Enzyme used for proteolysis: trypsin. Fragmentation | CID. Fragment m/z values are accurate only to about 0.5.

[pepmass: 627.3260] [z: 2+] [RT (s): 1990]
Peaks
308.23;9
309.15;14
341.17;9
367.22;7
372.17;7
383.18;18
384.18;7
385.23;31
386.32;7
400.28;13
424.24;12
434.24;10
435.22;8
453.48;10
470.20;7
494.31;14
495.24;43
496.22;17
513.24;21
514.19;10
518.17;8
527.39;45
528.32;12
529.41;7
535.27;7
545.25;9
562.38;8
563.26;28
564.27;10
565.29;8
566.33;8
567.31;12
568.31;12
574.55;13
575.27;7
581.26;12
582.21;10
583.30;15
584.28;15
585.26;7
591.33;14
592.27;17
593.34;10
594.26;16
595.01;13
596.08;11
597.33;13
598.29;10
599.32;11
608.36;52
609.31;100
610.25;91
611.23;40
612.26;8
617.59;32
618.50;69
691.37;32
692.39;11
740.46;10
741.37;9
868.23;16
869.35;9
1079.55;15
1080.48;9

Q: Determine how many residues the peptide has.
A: 11 amino acid residues.

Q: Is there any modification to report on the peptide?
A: No, none to report.

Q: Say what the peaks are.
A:
parent-18^2 618.50
y9^2 527.39
y6 691.37
y5 563.26
b10 1079.55
y6 iso1 692.39
y4 434.24
y5 iso1 564.27
b10 iso1 1080.48
y5-18 or b5-18 545.25
b4 435.22
a5 535.27

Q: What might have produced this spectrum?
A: SIFSKKEGSDR
Estimated confidence: 99%
Other possibilities: none

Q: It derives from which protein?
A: Dermatopontin (DPT, Q07507), residues 61 to 71.